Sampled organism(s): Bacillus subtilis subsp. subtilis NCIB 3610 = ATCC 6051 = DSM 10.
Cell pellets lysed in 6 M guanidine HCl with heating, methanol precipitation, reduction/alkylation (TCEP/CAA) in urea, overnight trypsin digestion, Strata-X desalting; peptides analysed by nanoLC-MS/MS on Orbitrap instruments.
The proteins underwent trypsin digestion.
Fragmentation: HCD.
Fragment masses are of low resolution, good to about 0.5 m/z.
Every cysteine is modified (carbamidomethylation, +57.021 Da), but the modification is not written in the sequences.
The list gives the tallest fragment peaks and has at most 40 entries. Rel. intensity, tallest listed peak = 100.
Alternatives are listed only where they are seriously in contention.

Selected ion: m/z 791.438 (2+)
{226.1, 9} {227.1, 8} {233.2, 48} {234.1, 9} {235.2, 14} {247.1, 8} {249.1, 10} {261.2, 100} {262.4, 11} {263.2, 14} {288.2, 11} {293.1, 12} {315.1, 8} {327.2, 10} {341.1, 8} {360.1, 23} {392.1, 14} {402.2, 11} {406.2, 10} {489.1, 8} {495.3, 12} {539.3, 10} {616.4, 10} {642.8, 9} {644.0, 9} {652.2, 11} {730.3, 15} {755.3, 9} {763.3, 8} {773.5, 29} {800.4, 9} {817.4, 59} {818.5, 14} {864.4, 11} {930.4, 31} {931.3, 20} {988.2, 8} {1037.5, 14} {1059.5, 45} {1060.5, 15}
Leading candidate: IFVYEISNTINIR 0.99
PTMs: none
Formula: C73H116N18O21
Explained intensity: 59%
Backbone bonds with an ion: 9 of 12
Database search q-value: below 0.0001
Source protein: Nitrogen regulatory PII-like protein (nrgB, Q07428)
Taxon: Bacillus subtilis
Precursor neutral mass: 1580.861 Da
Peak labels:
m/z 233.2: a2
m/z 261.2: b2
m/z 288.2: y2
m/z 360.1: b3
m/z 402.2: y3
m/z 616.4: y5
m/z 652.2: b5
m/z 730.3: y6
m/z 817.4: y7
m/z 818.5: y7 13C
m/z 930.4: y8
m/z 931.3: y8 13C
m/z 1059.5: y9
m/z 1060.5: y9 13C